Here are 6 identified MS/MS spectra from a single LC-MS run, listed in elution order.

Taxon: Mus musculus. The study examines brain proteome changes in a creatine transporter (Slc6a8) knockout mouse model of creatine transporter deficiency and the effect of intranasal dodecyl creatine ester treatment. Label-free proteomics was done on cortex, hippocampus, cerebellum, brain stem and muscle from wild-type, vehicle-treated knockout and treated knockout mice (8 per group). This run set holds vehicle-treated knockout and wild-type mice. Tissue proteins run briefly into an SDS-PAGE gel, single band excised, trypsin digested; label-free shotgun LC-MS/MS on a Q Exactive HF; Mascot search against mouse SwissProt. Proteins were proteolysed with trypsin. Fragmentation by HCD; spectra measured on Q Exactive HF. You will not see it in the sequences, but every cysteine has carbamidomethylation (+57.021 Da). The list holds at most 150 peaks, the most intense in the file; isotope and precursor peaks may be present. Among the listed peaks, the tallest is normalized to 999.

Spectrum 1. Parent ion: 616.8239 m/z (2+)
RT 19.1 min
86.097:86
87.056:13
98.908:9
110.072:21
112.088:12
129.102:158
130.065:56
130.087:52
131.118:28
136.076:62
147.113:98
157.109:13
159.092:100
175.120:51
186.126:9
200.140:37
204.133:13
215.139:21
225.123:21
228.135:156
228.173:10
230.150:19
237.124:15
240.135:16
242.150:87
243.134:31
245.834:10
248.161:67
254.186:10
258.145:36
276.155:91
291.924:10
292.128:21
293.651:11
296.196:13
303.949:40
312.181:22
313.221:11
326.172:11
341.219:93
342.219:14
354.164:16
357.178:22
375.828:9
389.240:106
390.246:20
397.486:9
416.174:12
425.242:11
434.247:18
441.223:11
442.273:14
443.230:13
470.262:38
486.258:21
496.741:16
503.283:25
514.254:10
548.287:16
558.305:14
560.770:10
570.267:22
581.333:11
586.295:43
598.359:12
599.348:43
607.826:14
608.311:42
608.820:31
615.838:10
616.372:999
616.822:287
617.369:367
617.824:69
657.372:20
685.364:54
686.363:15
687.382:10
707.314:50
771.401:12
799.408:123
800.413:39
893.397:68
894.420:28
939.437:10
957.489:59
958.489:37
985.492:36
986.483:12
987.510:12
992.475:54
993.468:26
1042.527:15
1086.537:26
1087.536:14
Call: RETQAVNWTK 0.99
Mods: none
Share of listed intensity explained: 29%
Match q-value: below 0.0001
Protein match: Titin (Ttn, A2ASS6)
Neutral mass: 1231.633 Da
Annotation: Imm-N 87.056 | Imm-R-NH3 112.088 | y1-H2O 129.102 | y1-NH3 130.087 | y1 147.113 | Imm-W 159.092 | y2-H2O 230.150 | y2 248.161 | b5^2+ 293.651 | y3 434.247 | y4 548.287 | a5 558.305 | b5 586.295 | p-H2O^2+ 607.826 | p-NH3^2+ 608.311 | p^2+ 616.822 | a6 657.372 | b6 685.364 | b6 isotope 686.363 | b7 799.408 | b7 isotope 800.413 | a8 957.489 | a8 isotope 958.489 | b8 985.492 | b9 1086.537 | b9 isotope 1087.536

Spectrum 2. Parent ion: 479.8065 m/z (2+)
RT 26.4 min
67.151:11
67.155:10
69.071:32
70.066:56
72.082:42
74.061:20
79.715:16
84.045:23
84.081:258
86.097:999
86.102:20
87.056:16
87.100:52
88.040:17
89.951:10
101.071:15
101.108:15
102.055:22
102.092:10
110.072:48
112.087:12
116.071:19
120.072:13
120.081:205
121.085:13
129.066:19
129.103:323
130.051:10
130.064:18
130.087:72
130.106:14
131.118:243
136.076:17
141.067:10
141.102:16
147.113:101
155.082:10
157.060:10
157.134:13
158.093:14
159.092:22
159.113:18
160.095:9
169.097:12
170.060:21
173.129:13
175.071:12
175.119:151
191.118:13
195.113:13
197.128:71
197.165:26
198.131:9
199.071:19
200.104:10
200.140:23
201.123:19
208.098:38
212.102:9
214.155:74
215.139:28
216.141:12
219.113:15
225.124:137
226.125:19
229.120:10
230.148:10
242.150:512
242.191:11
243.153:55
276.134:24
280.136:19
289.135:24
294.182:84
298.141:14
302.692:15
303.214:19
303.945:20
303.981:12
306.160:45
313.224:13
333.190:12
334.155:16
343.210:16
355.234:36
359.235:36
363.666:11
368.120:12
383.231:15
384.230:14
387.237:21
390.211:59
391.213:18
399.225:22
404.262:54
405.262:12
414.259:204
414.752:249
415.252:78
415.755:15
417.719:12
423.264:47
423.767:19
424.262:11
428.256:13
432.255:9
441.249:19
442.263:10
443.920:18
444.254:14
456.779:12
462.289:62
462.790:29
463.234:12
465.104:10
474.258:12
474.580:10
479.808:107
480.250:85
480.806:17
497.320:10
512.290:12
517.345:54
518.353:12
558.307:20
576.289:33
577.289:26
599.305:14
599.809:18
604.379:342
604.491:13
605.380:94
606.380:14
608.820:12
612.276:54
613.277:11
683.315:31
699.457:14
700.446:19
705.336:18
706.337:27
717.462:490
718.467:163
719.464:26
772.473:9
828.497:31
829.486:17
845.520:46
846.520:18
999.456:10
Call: IQISITKR 0.99
Mods: none
Share of listed intensity explained: 63%
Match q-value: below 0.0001
Protein match: Titin (Ttn, A2ASS6)
Neutral mass: 957.598 Da
Annotation: Imm-T 74.061 | Imm-Q-NH3 84.045 | Imm-K-NH3 84.081 | Imm-L/I 86.097 | Imm-L/I isotope 87.100 | Imm-Q 101.071 | Imm-K 101.108 | Imm-R-NH3 112.087 | y1-NH3 158.093 | internal IS-CO 173.129 | y1 175.119 | internal IT-H2O 197.128 | internal IT-H2O isotope 198.131 | internal IS 201.123 | a2 214.155 | internal IT 215.139 | b2-NH3 225.124 | b2-NH3 isotope 226.125 | internal TK 230.148 | b2 242.150 | b2 isotope 243.153 | y5-NH3^2+ 294.182 | y5^2+ 302.692 | y2 303.214 | b3 355.234 | y6^2+ 359.235 | y3-NH3 387.237 | y3 404.262 | y3 isotope 405.262 | y7-H2O^2+ 414.259 | y7-NH3^2+ 414.752 | internal ISIT 415.252 | y7^2+ 423.264 | y7^2+ isotope 423.767 | b4 442.263 | p^2+ 479.808 | y4 517.345 | y4 isotope 518.353 | y5 604.379 | y5 isotope 605.380 | y5 2nd isotope 606.380 | y6-H2O 699.457 | y6 717.462 | y6 isotope 718.467 | y6 2nd isotope 719.464 | y7-NH3 828.497 | y7 845.520 | y7 isotope 846.520

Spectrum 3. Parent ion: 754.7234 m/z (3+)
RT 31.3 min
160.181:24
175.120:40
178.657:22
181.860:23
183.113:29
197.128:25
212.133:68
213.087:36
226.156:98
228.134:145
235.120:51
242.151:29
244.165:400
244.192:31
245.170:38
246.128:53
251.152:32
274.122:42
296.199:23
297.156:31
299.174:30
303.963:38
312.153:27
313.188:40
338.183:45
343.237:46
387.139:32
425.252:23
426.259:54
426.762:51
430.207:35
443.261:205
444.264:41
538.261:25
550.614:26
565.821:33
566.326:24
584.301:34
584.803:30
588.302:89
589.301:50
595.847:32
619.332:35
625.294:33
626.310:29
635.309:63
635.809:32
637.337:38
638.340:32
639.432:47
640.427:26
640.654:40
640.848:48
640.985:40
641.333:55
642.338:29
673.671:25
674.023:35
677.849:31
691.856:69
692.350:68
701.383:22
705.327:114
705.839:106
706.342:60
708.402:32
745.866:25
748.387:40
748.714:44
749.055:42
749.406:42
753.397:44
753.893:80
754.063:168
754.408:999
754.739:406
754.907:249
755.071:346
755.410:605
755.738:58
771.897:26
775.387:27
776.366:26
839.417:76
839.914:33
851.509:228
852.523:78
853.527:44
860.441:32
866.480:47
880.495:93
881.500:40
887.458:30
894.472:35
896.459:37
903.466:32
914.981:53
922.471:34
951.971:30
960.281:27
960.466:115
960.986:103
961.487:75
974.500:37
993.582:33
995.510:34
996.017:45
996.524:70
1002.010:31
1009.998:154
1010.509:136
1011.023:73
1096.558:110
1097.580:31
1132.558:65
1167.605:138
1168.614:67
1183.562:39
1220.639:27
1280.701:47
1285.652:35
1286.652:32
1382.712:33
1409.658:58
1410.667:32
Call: ASDRLTMKNDHISAHLEVPK 0.99
Mods: none
Share of listed intensity explained: 20%
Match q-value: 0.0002
Protein match: Titin (Ttn, A2ASS6)
Neutral mass: 2261.148 Da
Annotation: y2-H2O 226.156 | y4-NH3^2+ 228.134 | y2 244.165 | y2 isotope 245.170 | internal HIS 338.183 | y3 343.237 | b4 430.207 | y10^2+ 565.821 | y10^2+ isotope 566.326 | b11-H2O^2+ 626.310 | b11^2+ 635.309 | b11^2+ isotope 635.809 | b12^2+ 691.856 | b7 775.387 | b15^2+ 839.417 | b15^2+ isotope 839.914 | y15^2+ 860.441 | y8 880.495 | y8 isotope 881.500 | b16-NH3^2+ 887.458 | b8 903.466 | b17-NH3^2+ 951.971 | b17^2+ 960.466 | y9 993.582 | b18^2+ 1009.998 | b10 1132.558 | b12 1382.712

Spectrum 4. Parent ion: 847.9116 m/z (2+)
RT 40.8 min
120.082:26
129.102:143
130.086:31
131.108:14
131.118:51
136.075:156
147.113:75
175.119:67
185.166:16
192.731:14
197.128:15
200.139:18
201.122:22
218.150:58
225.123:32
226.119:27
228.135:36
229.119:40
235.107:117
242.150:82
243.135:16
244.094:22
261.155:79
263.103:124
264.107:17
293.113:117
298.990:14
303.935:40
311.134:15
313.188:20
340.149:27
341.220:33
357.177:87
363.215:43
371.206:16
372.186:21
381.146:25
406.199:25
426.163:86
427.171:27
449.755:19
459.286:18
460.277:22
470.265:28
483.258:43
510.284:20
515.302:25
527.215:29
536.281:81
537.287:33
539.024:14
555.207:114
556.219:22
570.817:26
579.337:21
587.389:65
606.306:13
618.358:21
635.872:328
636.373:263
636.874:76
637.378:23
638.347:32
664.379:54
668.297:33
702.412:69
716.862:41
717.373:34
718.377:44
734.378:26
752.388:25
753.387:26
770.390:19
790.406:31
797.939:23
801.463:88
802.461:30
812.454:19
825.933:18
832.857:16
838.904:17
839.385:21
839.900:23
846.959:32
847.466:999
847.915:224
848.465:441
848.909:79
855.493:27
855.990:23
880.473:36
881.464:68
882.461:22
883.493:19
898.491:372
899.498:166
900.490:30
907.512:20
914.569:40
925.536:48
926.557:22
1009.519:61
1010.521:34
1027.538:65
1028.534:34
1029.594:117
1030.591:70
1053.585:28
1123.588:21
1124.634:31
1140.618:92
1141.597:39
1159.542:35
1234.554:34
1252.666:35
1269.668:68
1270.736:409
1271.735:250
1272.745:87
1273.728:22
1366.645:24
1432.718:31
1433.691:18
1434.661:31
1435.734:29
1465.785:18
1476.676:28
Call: DFYELEPHKFQNK 0.99
Mods: none
Share of listed intensity explained: 35%
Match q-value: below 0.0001
Neutral mass: 1693.809 Da
Annotation: Imm-F 120.082 | y1-H2O 129.102 | y1-NH3 130.086 | Imm-Y 136.075 | y1 147.113 | a2 235.107 | y2 261.155 | b2 263.103 | b2 isotope 264.107 | internal PHK 363.215 | y3-H2O 371.206 | y3-NH3 372.186 | internal YEL 406.199 | b3 426.163 | b3 isotope 427.171 | y7^2+ 449.755 | internal PHKF 510.284 | a4 527.215 | y4 536.281 | y4 isotope 537.287 | b4 555.207 | y9^2+ 570.817 | y5 664.379 | b5 668.297 | y11^2+ 716.862 | internal PHKFQN 752.388 | y12^2+ 790.406 | p-H2O^2+ 838.904 | p-NH3^2+ 839.385 | p^2+ 847.915 | y7-NH3 881.464 | y7-NH3 isotope 882.461 | y7 898.491 | y7 isotope 899.498 | y8-H2O 1009.519 | y8-H2O isotope 1010.521 | y8 1027.538 | y8 isotope 1028.534 | y9-NH3 1123.588 | y9 1140.618 | b9 1159.542 | y10 1269.668 | y11 1432.718 | b11 1434.661

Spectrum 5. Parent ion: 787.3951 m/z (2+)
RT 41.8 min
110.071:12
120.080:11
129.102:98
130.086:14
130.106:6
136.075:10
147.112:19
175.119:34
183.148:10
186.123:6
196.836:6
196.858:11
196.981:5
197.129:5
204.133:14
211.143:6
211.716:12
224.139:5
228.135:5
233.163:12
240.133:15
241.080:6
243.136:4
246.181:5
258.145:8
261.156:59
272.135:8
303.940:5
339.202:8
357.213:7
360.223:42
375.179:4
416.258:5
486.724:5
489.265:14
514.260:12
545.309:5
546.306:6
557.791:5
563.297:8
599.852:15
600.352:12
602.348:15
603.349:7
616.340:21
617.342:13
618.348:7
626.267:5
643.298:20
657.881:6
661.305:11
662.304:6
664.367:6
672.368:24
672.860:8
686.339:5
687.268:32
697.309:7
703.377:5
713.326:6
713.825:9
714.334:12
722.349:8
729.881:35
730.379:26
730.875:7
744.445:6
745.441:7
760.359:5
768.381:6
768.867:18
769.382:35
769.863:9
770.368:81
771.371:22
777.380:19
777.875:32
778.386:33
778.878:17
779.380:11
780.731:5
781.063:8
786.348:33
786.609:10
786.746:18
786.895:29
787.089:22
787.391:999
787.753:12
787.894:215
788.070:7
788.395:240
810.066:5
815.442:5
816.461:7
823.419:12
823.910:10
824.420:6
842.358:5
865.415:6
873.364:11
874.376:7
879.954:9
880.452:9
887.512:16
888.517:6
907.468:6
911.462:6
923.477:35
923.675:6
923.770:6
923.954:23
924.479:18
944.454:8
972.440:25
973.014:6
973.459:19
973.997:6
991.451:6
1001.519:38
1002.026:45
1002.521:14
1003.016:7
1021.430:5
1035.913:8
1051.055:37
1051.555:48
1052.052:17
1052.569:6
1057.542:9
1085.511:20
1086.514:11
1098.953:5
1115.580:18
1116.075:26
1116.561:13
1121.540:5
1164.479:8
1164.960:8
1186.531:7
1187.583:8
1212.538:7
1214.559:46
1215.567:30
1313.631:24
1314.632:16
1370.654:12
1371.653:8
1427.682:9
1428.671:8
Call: DDRGQDVSVLEVGGK 0.99
Mods: none
Share of listed intensity explained: 60%
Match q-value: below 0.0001
Protein match: Myomesin 2 (Myom2, Q14BI5)
Neutral mass: 1572.776 Da
Annotation: y1-H2O 129.102 | y1-NH3 130.086 | y1-H2O isotope 130.106 | y1 147.112 | y2-H2O 186.123 | y2 204.133 | y3 261.156 | y4 360.223 | b9^2+ 486.724 | y5 489.265 | y6 602.348 | y6 isotope 603.349 | y13^2+ 672.368 | b6 687.268 | b14^2+ 714.334 | y14^2+ 729.881 | y14^2+ isotope 730.379 | y14^2+ 2nd isotope 730.875 | p-H2O^2+ 778.386 | p^2+ 787.391 | p^2+ isotope 787.894 | p^2+ 2nd isotope 788.395 | b8 873.364 | y9 887.512 | y9 isotope 888.517 | b9 972.440 | b10 1085.511 | b10 isotope 1086.514 | b11 1214.559 | b11 isotope 1215.567 | b12 1313.631 | b12 isotope 1314.632 | b13 1370.654 | b13 isotope 1371.653 | b14 1427.682

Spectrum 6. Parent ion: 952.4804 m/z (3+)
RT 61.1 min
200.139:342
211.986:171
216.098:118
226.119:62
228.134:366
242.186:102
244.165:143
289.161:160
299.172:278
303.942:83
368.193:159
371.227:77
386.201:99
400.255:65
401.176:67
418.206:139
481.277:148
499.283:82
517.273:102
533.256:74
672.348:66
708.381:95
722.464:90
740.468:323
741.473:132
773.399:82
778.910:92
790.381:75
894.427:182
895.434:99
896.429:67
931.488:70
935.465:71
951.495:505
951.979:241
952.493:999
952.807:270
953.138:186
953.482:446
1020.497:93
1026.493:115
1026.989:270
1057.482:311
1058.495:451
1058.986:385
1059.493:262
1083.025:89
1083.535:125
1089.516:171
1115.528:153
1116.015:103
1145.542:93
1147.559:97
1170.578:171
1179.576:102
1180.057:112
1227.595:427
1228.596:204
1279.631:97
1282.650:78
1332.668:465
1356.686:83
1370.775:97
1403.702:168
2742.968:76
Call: NLASLKIPSAEM[Oxidation]NDKGLYTFEVENR 0.99
Mods: oxidation on M12
Share of listed intensity explained: 46%
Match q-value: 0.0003
Protein match: Titin (Ttn, A2ASS6)
Neutral mass: 2854.419 Da
Annotation: a2 200.139 | b2 228.134 | internal LK 242.186 | y2 289.161 | b3 299.172 | b4-H2O 368.193 | b4 386.201 | internal ASLK 400.255 | y3-NH3 401.176 | y3 418.206 | b5-H2O 481.277 | b5 499.283 | y4 517.273 | b7-H2O 722.464 | b7 740.468 | b7 isotope 741.473 | y7 894.427 | y7 isotope 895.434 | y7 2nd isotope 896.429 | y18-CH4SO^2+ 1026.493 | y18-CH4SO^2+ isotope 1026.989 | y8 1057.482 | y18^2+ 1058.495 | y9 1170.578 | y10 1227.595 | y10 isotope 1228.596 | b24-NH3^2+ 1332.668